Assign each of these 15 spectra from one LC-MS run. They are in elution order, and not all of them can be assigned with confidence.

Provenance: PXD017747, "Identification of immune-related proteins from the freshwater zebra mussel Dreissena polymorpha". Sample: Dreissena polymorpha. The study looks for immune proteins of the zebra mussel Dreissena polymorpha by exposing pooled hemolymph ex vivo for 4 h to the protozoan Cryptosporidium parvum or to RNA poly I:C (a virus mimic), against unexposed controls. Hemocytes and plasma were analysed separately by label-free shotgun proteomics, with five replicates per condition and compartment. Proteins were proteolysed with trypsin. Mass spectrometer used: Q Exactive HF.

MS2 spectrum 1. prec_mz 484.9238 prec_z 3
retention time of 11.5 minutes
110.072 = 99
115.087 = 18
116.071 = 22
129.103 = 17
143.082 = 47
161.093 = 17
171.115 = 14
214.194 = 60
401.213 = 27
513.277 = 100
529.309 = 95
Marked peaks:
529.31	y4
513.28	b5
129.10	y1-H2O
161.09	a2
Proposed peptide: TSRPAPQADPERK (60%)

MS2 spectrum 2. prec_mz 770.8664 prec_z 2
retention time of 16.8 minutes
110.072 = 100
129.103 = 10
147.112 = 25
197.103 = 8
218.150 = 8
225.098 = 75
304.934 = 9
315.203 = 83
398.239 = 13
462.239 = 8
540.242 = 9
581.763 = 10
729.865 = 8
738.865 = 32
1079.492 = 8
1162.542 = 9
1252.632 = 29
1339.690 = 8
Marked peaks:
147.11	y1
218.15	y2
315.20	y3
462.24	y4
225.10	b2
540.24	b5
1079.49	b10
129.10	y1-H2O
398.24	y4-CH4SO
1252.63	y12-CH4SO
197.10	a2
738.87	prec-CH4SO 2+
110.07	H immonium
Proposed peptide: HSSVEAM[+15.9949]HAIM[+15.9949]PAK (90%)

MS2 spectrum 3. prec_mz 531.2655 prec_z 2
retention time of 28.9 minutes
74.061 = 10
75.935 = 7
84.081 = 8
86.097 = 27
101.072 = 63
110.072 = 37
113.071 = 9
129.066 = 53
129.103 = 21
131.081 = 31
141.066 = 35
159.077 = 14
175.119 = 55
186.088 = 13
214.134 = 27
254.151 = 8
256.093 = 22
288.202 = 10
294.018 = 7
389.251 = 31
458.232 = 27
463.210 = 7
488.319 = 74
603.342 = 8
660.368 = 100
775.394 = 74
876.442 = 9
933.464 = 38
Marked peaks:
175.12	y1
288.20	y2
660.37	y5
775.39	y6
876.44	y7
933.46	y8
186.09	b2
458.23	y8-H2O 2+
101.07	a1
131.08	int. GT-CO
141.07	int. GT-H2O
159.08	int. GT
74.06	T immonium
84.08	K-NH3 immonium
86.10	L/I immonium
Proposed peptide: QGTDDEKLR (99%)

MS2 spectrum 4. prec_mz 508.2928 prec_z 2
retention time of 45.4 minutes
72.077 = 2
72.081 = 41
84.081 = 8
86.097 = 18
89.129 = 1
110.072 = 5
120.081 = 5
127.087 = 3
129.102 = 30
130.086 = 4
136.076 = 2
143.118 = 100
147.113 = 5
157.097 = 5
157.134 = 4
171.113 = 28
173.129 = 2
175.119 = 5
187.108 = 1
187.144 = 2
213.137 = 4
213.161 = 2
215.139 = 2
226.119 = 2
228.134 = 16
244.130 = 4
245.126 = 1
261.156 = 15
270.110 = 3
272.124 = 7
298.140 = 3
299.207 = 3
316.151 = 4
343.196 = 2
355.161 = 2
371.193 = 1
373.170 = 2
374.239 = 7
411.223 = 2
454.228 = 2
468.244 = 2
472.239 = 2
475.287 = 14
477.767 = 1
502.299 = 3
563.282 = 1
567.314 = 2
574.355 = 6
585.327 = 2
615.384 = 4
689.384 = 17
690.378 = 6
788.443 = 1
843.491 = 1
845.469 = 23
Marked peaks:
147.11	y1
261.16	y2
374.24	y3
475.29	y4
574.36	y5
689.38	y6
788.44	y7
845.47	y8
171.11	b2
228.13	b3
129.10	y1-H2O
130.09	y1-NH3
244.13	y2-NH3
143.12	a2
157.10	int. VG
187.14	int. TL-CO
215.14	int. TL
272.12	int. GVD
298.14	int. DVT-H2O
316.15	int. DVT
371.19	int. VGVD
72.08	V immonium
84.08	K-NH3 immonium
86.10	L/I immonium
Proposed peptide: AVGVDVTLNK (99%)

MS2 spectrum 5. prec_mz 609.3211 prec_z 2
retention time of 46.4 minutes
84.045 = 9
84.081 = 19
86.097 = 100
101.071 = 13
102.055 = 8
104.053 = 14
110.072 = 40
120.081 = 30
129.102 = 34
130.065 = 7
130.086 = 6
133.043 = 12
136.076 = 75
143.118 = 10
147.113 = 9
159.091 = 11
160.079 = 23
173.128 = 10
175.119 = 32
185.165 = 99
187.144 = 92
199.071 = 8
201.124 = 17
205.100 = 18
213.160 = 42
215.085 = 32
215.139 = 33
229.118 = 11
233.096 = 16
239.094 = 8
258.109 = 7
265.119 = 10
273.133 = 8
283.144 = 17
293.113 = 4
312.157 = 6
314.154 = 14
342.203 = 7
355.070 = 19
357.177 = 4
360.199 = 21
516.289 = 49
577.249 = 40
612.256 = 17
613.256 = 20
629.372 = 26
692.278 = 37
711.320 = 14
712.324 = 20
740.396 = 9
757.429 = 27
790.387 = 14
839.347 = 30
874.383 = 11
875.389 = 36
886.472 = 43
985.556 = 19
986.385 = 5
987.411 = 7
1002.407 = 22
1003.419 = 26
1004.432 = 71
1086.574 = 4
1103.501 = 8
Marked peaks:
175.12	y1
360.20	y3
516.29	y5
629.37	y6
757.43	y7
886.47	y8
233.10	b2
215.09	b2-H2O
314.15	b3-H2O
205.10	a2
357.18	int. VEQ
84.05	E-H2O immonium
86.10	L/I immonium
101.07	Q immonium
102.06	E immonium
104.05	M immonium
Proposed peptide: MTVEQIGVGQR (99%)
Likely co-fragmented peptide: LVEYVC[+57.0215]NYR, charge 2, m/z 608.29; its peaks: b2 213.16, b3 342.20, y4 612.26, y5 711.32, y6 874.38

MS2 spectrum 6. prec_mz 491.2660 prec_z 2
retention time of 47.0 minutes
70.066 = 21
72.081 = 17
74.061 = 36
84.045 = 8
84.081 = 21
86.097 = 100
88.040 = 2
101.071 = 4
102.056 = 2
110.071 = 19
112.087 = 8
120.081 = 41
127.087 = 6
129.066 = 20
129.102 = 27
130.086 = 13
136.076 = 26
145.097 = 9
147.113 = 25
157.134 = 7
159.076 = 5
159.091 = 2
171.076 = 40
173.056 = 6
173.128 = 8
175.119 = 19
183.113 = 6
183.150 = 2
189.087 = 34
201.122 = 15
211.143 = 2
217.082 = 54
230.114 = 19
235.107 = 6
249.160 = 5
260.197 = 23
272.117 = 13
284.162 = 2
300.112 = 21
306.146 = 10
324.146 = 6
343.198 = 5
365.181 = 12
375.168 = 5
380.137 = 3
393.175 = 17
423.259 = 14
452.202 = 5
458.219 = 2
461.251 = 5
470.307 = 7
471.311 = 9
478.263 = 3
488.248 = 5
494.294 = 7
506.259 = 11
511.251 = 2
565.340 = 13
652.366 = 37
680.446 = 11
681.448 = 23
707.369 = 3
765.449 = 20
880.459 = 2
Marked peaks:
147.11	y1
260.20	y2
423.26	y3
494.29	y4
652.37	y6
765.45	y7
217.08	b2
129.10	y1-H2O
130.09	y1-NH3
74.06	a1
189.09	a2
159.08	int. SA
173.13	int. LS-CO
183.11	int. LS-H2O
201.12	int. LS
230.11	int. SAA
235.11	int. AY
306.15	int. AAY
343.20	int. LSAA
393.18	int. SAAY
84.08	K-NH3 immonium
86.10	L/I immonium
88.04	D immonium
136.08	Y immonium
Proposed peptide: TDLSAAYIK (99%)

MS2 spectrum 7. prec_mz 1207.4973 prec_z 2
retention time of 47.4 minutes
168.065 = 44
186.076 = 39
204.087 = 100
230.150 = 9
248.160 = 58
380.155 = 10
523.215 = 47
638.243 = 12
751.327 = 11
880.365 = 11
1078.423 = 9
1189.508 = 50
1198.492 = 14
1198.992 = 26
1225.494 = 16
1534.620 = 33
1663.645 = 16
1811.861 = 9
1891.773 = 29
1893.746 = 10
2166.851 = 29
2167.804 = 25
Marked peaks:
248.16	y2
523.22	y4
638.24	y5
751.33	y6
880.37	y7
1225.49	y10
1189.51	b10
1534.62	b13
1663.65	b14
1891.77	b16
2166.85	b18
230.15	y2-H2O
1078.42	y9-H2O
1198.49	prec-H2O 2+
1198.99	prec-NH3 2+
Proposed peptide: VC[+57.0215]NGVRDC[+57.0215]LDETDELDC[+57.0215]DTK (90%)

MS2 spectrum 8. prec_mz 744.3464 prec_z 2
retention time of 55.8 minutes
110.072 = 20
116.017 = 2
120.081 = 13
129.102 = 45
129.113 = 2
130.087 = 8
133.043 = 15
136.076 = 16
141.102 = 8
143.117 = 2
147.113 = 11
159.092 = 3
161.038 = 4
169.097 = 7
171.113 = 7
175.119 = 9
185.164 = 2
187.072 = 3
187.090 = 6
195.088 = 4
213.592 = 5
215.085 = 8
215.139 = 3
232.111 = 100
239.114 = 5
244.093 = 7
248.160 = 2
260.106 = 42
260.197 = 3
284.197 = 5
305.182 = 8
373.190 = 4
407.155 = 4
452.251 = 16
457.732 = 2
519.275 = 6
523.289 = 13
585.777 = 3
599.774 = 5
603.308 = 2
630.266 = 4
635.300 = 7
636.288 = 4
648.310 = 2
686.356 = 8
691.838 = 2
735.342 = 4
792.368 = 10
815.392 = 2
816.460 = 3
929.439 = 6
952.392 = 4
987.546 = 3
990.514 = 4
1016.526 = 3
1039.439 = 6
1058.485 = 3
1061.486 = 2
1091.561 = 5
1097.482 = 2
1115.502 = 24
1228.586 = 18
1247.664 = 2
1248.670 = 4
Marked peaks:
147.11	y1
248.16	y2
305.18	y3
452.25	y4
523.29	y5
686.36	y6
815.39	y7
929.44	y8
1058.49	y9
1115.50	y10
1228.59	y11
260.11	b2
373.19	b3
129.10	y1-H2O
130.09	y1-NH3
1097.48	y10-H2O
133.04	a1
232.11	a2
735.34	prec-H2O 2+
143.12	int. IG-CO
171.11	int. IG
187.07	int. GE
244.09	int. EN
407.16	int. NEY
120.08	F immonium
136.08	Y immonium
Proposed peptide: C[+57.0215]VIGENEYAFGTK (99%)

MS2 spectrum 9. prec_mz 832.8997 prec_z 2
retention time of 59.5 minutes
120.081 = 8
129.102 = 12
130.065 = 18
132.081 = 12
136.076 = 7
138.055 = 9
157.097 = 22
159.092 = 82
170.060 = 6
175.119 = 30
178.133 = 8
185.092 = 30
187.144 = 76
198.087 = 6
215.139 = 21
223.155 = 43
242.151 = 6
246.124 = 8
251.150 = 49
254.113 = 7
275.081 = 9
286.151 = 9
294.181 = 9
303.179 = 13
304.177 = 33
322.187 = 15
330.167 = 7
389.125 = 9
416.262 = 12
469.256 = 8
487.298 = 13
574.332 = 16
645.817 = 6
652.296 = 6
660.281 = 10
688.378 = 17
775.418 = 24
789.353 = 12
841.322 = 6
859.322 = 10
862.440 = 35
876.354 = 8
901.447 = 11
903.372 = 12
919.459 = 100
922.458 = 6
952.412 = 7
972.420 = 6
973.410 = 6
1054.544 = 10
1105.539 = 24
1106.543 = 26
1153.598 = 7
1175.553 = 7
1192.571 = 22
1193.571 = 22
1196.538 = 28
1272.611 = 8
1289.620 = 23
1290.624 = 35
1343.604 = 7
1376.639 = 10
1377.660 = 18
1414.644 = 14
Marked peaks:
294.18	y2
652.30	y5
789.35	y6
952.41	y7
1196.54	y9
1343.60	y10
1414.64	y11
251.15	b2
322.19	b3
469.26	b4
129.10	y1-H2O
304.18	b3-H2O
223.16	a2
660.28	int. PFYHD
120.08	F immonium
136.08	Y immonium
Proposed peptide: HLAFPFYHDQDFK (99%)
Likely co-fragmented peptide: TLDGTC[+57.0215]NNLQSPSWGSSNSALQR, charge 3, m/z 831.72; its peaks: y1 175.12, b2 215.14, y2 303.18, b3 330.17, y3 416.26, y4 487.30, y5 574.33, y6 688.38, y8 862.44, b8 876.35, y9 919.46, y10 1105.54, y11 1192.57, y12 1289.62

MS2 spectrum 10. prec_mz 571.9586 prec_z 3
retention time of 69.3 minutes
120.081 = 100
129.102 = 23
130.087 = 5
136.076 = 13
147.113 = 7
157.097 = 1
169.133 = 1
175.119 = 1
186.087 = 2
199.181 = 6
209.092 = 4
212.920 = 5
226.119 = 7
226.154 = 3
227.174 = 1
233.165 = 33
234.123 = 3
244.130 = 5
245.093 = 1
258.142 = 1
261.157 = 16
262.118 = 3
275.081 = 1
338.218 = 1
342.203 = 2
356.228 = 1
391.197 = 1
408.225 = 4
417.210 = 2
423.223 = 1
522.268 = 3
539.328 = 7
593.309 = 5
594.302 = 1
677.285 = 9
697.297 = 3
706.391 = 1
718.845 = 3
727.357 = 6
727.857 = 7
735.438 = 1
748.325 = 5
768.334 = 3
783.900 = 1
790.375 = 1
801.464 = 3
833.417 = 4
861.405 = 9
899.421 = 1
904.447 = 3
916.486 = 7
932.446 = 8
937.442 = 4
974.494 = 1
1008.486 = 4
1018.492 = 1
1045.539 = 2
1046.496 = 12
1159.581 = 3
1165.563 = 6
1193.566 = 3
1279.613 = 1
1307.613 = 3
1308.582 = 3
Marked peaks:
147.11	y1
522.27	y4
593.31	y5
706.39	y6
783.90	y13 2+
261.16	b2
408.23	b3
937.44	b7
1008.49	b8
727.36	b12 2+
129.10	y1-H2O
130.09	y1-NH3
244.13	y2-NH3
391.20	y3-NH3
1159.58	y10-H2O
718.85	b12-NH3 2+
233.17	a2
186.09	int. AN
234.12	int. NF-CO
262.12	int. NF
120.08	F immonium
727.86	b12 2+ M+1
Proposed peptide: FLFEREDALANFNK (99%)

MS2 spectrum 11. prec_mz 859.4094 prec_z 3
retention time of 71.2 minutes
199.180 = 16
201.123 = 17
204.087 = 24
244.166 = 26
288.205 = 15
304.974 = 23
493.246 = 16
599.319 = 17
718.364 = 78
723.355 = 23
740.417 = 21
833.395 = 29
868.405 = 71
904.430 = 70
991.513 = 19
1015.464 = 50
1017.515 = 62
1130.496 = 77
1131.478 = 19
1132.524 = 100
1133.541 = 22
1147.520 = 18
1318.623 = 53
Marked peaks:
718.36	y6
833.40	y7
904.43	y8
1017.52	y9
1132.52	y10
1318.62	y11
740.42	b6
1015.46	b8
1130.50	b9
Proposed peptide: NRWGIIC[+57.0215]DDKWDIADANVVC[+57.0215]R (90%)

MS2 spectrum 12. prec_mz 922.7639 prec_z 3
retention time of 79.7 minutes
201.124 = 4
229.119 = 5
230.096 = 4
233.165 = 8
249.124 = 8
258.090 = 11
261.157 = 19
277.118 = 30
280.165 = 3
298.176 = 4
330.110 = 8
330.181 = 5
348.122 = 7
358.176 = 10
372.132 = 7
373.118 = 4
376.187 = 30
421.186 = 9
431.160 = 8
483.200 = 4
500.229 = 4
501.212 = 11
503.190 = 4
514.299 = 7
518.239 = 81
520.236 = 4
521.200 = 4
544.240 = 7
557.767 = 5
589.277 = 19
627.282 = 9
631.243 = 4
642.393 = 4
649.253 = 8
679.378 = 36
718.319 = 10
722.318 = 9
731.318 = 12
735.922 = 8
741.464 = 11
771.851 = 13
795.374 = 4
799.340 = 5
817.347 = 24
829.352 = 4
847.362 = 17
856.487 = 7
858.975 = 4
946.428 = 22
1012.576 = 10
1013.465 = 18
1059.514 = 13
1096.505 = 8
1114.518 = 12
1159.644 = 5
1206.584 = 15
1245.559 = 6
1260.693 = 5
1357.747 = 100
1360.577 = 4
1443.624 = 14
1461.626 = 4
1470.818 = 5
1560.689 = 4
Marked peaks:
261.16	y2
421.19	y3
518.24	y4
589.28	y5
718.32	y6
847.36	y7
946.43	y8
1059.51	y9
1206.58	y10
521.20	b6
649.25	b7
817.35	b9
1013.47	b11
1114.52	b12
1245.56	b13
1360.58	b14
1461.63	b15
1560.69	b16
500.23	y4-H2O
501.21	y4-NH3
829.35	y7-H2O
503.19	b6-H2O
631.24	b7-H2O
799.34	b9-H2O
1096.51	b12-H2O
1443.62	b15-H2O
201.12	int. VT
229.12	int. VE
230.10	int. PC[+57.0215]-CO
258.09	int. PC[+57.0215]
280.17	int. PVT-H2O
298.18	int. PVT
330.11	int. TMD-H2O
348.12	int. TMD
372.13	int. PC[+57.0215]N
544.24	int. PVTMD
Proposed peptide: YGAGGDQPAPVTMDTVFIVEEAPC[+57.0215]NK (99%)

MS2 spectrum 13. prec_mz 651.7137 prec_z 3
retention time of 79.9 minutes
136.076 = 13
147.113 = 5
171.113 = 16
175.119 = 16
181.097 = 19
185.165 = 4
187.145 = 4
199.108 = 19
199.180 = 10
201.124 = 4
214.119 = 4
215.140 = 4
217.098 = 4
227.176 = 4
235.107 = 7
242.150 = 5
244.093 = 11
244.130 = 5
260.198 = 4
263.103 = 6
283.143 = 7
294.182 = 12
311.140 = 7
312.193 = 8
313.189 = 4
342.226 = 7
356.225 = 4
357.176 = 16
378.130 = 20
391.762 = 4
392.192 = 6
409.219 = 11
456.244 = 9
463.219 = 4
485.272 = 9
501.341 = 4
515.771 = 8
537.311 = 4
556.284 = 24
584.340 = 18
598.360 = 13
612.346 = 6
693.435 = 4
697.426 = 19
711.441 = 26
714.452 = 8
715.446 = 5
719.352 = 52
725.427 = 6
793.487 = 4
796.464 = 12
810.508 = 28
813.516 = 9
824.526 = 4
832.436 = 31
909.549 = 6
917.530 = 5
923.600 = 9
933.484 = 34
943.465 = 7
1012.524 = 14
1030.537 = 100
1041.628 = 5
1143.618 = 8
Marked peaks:
175.12	y1
409.22	y3
556.28	y4
719.35	y5
832.44	y6
933.48	y7
1030.54	y8
515.77	y8 2+
1143.62	y9
227.18	b2
598.36	b5
711.44	b6
356.23	b6 2+
810.51	b7
923.60	b8
392.19	y3-NH3
1012.52	y8-H2O
693.44	b6-H2O
793.49	b7-NH3
199.18	a2
171.11	int. PT-CO
181.10	int. PT-H2O
187.15	int. TI-CO
199.11	int. PT
215.14	int. TI
235.11	int. YA
242.15	int. QL
244.09	int. DQ
244.13	int. KD
283.14	int. YF-CO
294.18	int. IPT-H2O
311.14	int. YF
312.19	int. IPT
357.18	int. DQL
456.24	int. DQLV
485.27	int. LKDQ
136.08	Y immonium
Proposed peptide: ILKDQLVIPTIYFYAR (50%); alternatively IIKDQLVIPTIYFYAR (50%)

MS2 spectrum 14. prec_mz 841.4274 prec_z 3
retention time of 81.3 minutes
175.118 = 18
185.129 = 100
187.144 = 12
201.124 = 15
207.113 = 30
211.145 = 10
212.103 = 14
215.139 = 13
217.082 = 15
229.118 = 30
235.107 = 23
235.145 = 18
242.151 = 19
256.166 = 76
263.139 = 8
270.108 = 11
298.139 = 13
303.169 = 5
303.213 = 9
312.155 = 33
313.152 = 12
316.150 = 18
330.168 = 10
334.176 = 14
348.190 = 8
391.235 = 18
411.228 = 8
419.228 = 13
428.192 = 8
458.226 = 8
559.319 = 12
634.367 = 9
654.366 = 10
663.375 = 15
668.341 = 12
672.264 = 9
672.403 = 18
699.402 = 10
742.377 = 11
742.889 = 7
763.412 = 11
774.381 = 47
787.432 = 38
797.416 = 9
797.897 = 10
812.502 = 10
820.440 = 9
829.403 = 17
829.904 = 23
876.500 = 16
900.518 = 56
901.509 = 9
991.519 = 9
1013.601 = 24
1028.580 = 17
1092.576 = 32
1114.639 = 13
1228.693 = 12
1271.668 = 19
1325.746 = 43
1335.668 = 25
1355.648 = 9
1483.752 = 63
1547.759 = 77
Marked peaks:
303.21	y2
634.37	y5
763.41	y6
876.50	y7
991.52	y8
1092.58	y9
1335.67	y11
668.34	y11 2+
1547.76	y13
774.38	y13 2+
185.13	b2
256.17	b3
419.23	b4
812.50	y7-CH4SO
1028.58	y9-CH4SO
1271.67	y11-CH4SO
1483.75	y13-CH4SO
742.38	y13-CH4SO 2+
829.40	y14-H2O 2+
829.90	y14-NH3 2+
391.24	a4
270.11	int. PDG
298.14	int. VDT-H2O
312.16	int. DTL-H2O
316.15	int. VDT
330.17	int. DTL
334.18	int. AYV
348.19	int. LAY
458.23	int. DTLQ
672.26	int. PDGWTD
Proposed peptide: ALAYVDTLQPDGWTDIEM[+15.9949]ALRK (99%)
Likely co-fragmented peptide: VEEPNTLIDLALAER, charge 2, m/z 841.95; its peaks: y1 175.12, b2 229.12, y5 559.32, y6 672.40, y7 787.43, y8 900.52, y9 1013.60, y10 1114.64, y11 1228.69, y12 1325.75

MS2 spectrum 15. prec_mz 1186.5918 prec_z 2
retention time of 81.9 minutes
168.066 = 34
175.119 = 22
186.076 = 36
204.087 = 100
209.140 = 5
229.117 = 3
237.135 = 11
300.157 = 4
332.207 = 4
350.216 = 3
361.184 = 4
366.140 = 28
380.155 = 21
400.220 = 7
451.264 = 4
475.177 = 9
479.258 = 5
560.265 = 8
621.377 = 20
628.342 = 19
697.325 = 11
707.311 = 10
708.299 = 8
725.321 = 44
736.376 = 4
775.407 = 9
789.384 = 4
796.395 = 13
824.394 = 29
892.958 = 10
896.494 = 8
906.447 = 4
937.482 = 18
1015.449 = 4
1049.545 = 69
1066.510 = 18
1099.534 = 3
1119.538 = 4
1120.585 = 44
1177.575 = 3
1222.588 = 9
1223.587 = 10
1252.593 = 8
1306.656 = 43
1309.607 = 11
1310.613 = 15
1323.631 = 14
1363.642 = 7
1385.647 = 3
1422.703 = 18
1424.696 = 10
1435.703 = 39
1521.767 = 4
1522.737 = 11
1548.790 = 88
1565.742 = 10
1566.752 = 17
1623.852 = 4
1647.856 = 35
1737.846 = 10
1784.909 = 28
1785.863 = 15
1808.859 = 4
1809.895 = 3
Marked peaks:
175.12	y1
451.26	y3
621.38	y5
1049.55	y9
1120.59	y10
1306.66	y11
1435.70	y12
1548.79	y13
1647.86	y14
1784.91	y15
892.96	y15 2+
475.18	b5
725.32	b7
824.39	b8
937.48	b9
1066.51	b10
1252.59	b11
1323.63	b12
1808.86	b17
1099.53	b20 2+
707.31	b7-H2O
708.30	b7-NH3
697.33	a7
796.40	a8
1177.58	prec-H2O 2+
209.14	int. HV-CO
237.14	int. HV
300.16	int. EGI
350.22	int. IHV
479.26	int. HVLE
Proposed peptide: TSDNGIHVLEWAPMAEGIYLR (99%)